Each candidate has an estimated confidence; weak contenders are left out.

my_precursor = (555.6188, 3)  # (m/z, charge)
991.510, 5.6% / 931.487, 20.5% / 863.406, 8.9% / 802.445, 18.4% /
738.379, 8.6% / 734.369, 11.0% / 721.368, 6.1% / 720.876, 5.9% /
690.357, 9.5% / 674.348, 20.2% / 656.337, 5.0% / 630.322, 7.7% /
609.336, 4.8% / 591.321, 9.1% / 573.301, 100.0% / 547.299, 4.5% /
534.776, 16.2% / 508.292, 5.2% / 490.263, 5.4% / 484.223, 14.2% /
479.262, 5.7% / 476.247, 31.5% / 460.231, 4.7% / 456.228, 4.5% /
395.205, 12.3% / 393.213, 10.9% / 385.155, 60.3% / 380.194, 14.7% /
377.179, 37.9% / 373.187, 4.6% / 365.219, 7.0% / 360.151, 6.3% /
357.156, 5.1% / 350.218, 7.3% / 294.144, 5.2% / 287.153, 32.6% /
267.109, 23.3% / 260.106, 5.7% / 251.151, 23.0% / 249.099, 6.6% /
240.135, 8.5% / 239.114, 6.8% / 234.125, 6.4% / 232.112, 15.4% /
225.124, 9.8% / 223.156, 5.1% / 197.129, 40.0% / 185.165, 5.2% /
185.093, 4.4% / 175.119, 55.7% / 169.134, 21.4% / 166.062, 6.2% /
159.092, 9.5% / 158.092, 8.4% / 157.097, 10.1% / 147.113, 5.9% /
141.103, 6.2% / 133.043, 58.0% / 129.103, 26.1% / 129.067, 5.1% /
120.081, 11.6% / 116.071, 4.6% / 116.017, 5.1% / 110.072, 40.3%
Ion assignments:
- 110.072: H immonium
- 133.043: C(cam) immonium
- 158.092: y1-NH3
- 175.119: y1
- 197.129: a2
- 223.156: internal LH-CO
- 225.124: b2
- 232.112: internal C[Carbamidomethyl]V-CO
- 239.114: internal HE-CO
- 249.099: internal HE-H2O
- 251.151: internal LH
- 260.106: internal C[Carbamidomethyl]V
- 267.109: internal HE
- 287.153: y5²⁺
- 350.218: internal VLH
- 357.156: a3
- 360.151: y3-NH3
- 377.179: y3
- 380.194: internal LHE
- 385.155: b3
- 393.213: y7-NH3²⁺
- 395.205: internal HEK
- 456.228: a4
- 476.247: y4
- 479.262: internal VLHE
- 484.223: b4
- 508.292: internal LHEK
- 534.776: y9²⁺
- 573.301: y5
- 591.321: y10²⁺
- 656.337: y6-H2O
- 674.348: y6
- 734.369: b6
- 802.445: y7
- 863.406: b7
- 931.487: y8
- 991.510: b8
Peptide call: [Gln->pyro-Glu]-QLC[Carbamidomethyl]VLHEKTPVSDR (99%)
Elemental formula: C71H117N21O23S | Error: -0.4 ppm | Species: Homo sapiens | Observed mass: 1663.835 Da | Stretches of unproven order: Q1-L2, S12-D13

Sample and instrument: Biological source: Homo sapiens. Fragmented by HCD.